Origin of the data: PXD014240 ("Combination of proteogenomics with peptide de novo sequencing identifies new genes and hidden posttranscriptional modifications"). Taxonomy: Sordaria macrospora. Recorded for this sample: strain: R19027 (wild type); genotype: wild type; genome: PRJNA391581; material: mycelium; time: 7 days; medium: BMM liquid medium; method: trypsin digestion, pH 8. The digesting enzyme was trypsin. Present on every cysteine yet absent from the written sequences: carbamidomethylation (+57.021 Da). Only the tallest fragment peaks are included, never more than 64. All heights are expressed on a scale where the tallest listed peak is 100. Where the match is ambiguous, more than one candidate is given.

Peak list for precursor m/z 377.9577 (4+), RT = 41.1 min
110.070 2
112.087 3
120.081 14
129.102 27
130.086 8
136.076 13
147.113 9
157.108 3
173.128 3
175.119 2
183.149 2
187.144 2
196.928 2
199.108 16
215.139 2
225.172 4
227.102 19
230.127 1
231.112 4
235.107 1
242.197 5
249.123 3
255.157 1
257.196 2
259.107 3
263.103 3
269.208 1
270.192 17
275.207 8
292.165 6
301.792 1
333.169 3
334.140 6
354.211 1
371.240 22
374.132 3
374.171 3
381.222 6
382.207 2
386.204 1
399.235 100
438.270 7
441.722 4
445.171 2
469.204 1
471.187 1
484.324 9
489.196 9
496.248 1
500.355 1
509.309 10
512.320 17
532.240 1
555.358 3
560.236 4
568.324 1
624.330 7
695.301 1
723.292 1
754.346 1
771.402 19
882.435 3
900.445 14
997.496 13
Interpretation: RIELPEFDAYKK
Confidence: 99%
Modifications: none | Chemical formula: C70H109N17O20 | Theoretical neutral mass: 1507.8035 Da | Precursor error: -1.2 ppm | From protein: 1,3-beta-glucanosyltransferase (SMACR_00788, A0A8S9A0L5) | Residues: 320-331 | Protein's organism: Sordaria macrospora | Stretches of unproven order: R1-I2
Explained peaks:
399.24,b3
129.10,y1-18
371.24,a3
227.10,internal PE
771.40,y6
512.32,b4
270.19,b2
199.11,internal PE-28
120.08,immonium F
900.45,y7
997.50,y8
136.08,immonium Y
509.31,y4
484.32,a4
147.11,y1
489.20,internal PEFD
130.09,y1-17
275.21,y2
624.33,y5
438.27,y3
292.17,internal YK
334.14,internal FDA
381.22,b3-18
242.20,a2
560.24,internal PEFDA
441.72,y7-18^2
374.17,internal PEF
882.44,y7-18
333.17,y8^3
263.10,internal FD
112.09,immonium R-17
382.21,b3-17
257.20,y2-18
255.16,y4^2
723.29,internal PEFDAY
235.11,internal AY
386.20,y6^2